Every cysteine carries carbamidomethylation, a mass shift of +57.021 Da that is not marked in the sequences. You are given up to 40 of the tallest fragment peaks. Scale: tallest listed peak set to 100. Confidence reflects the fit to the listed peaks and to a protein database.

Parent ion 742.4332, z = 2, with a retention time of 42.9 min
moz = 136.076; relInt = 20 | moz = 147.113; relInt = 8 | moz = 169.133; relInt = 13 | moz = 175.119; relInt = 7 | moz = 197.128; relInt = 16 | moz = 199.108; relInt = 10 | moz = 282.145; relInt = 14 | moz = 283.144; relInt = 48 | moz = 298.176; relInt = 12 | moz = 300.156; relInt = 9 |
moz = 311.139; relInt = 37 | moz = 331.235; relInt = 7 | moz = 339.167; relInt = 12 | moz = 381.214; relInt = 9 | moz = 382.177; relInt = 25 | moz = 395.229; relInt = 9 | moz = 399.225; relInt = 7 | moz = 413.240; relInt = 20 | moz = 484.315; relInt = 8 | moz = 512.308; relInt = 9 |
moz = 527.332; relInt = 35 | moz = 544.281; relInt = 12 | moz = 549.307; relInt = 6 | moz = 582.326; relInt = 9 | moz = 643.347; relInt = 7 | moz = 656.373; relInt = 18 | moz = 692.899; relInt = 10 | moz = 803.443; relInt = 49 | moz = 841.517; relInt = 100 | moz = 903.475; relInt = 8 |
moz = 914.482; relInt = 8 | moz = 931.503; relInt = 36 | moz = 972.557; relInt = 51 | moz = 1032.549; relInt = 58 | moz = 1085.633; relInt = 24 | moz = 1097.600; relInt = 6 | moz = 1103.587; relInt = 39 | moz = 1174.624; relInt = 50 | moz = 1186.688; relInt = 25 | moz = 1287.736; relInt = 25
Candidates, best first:
- VPTTLMPVNTVALK	almost certain
Molecular formula: C67H118N16O19S | Calculated mass: 1482.8480 Da | Precursor mass error: +2.6 ppm | Share of listed intensity explained: 45% | Cleavages seen: 8 of 13 | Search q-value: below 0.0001 | From protein: Mitochondrial antiviral-signaling protein (MAVS, Q7Z434) | Position in protein: 298-311 | Taxon: Homo sapiens | Observed mass: 1482.852 Da | Order taken from the database: P7-V11, A12-L13
Peak labels: 147.113 [y1+] | 169.133 [a2+] | 197.128 [b2+] | 282.145 [internal-PTT-H2O] | 298.176 [b3+] | 300.156 [internal-PTT] | 331.235 [y3+] | 381.214 [b4-H2O+] | 399.225 [b4+] | 413.240 [internal-PTTL] | 484.315 [a5+] | 512.308 [b5+] | 544.281 [internal-PTTLM] | 582.326 [internal-PVNTVA] | 643.347 [b6+] | 692.899 [y13++] | 841.517 [y8+] | 972.557 [y9+] | 1085.633 [y10+] | 1186.688 [y11+] | 1287.736 [y12+]

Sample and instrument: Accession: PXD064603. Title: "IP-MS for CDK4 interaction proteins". This one is from Homo sapiens. Sample conditions: strain: HEK-293T; material: cells; genotype: Flag empty vector; treatment: anti-Flag immunoprecipitation; time: 48 h after transfection; extract: Flag M2-agarose pull-down, SDS-PAGE. Digestion protease: trypsin. Spectra were acquired by HCD fragmentation; the instrument was Orbitrap Fusion Lumos.